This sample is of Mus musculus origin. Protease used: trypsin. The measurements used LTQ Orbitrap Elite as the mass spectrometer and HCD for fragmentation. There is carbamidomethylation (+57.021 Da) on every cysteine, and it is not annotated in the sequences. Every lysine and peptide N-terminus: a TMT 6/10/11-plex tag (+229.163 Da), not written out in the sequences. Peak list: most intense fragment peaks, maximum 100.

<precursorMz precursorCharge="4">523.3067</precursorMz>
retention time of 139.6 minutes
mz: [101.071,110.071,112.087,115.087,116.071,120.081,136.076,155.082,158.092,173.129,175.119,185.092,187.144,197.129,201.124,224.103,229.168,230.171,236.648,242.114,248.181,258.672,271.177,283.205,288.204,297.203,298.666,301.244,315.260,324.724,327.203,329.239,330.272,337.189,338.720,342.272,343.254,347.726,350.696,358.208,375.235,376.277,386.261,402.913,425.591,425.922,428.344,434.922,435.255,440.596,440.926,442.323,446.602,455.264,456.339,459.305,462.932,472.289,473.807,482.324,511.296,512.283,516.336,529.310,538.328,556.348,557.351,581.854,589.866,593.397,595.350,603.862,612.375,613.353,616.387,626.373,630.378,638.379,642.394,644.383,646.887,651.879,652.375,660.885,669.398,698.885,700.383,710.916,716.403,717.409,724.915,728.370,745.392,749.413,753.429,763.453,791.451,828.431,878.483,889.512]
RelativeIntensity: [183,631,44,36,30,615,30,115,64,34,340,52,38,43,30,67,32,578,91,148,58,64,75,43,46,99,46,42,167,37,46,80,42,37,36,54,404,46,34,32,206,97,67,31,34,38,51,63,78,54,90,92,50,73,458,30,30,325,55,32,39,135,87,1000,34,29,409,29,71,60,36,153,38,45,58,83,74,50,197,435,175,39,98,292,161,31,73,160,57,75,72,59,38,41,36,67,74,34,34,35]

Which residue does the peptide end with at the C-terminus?
R, that is, arginine.

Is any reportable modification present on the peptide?
Modifications to report: none.

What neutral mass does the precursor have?
2089.198 Da [(m/z − 1.00728) × 4].

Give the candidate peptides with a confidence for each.
  IIHTLRENNQIGPSLR: confident, 99%

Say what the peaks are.
175.119 y1, 288.204 y2, 375.235 y3, 472.289 y4, 236.648 y4^2, 529.310 y5, 642.394 y6, 698.885 y12^2, 749.413 y13^2, 343.254 b1, 456.339 b2, 593.397 b3, 297.203 b3^2, 347.726 b4^2, 482.324 b6^2, 603.862 b8^2, 402.913 b8^3, 660.885 b9^2, 440.926 b9^3, 724.915 b10^2, 158.092 y1-NH3, 271.177 y2-NH3, 358.208 y3-NH3, 455.264 y4-NH3, 511.296 y5-H2O, 512.283 y5-NH3, 753.429 y7-NH3, 338.720 b4-H2O^2, 473.807 b6-NH3^2, 538.328 b7-NH3^2, 595.350 b8-NH3^2, 651.879 b9-H2O^2, 652.375 b9-NH3^2, 716.403 b10-NH3^2, 315.260 a1, 428.344 a2, 155.082 GP internal, 173.129 SL-CO internal, 185.092 PS internal, 201.124 SL internal, 224.103 GPS-H2O internal, 242.114 GPS internal, 101.071 imm Q, 110.071 imm H, 112.087 imm R-NH3, 230.171 intact tag

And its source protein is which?
NFX1-type zinc finger-containing protein 1 (Znfx1, Q8R151), residues 1239 to 1254.